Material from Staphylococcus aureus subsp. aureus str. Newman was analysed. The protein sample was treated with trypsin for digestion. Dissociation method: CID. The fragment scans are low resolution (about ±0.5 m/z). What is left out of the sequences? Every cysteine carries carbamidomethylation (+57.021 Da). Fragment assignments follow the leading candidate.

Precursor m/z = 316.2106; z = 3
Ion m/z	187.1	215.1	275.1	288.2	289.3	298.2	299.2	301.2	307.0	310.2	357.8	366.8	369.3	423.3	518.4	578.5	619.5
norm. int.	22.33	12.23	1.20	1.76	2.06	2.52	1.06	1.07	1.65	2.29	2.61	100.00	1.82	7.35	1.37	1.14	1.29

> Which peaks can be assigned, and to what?
- y4, 518.4
- y6++, 366.8
- y7++, 423.3
- y6-H2O++, 357.8
- a2, 187.1
- b2 or b4++, 215.1

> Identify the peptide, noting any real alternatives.
TIITHILK[Label:13C(6)15N(2)] 99%

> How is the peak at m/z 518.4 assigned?
m/z 518.4 is identified as y4, representing the last 4 residues (HILK), charge 1+.

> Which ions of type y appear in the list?
y4, y6 and y7.

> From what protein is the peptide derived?
D-3-phosphoglycerate dehydrogenase (serA, A0A0H3KDB7), residues 372 to 379.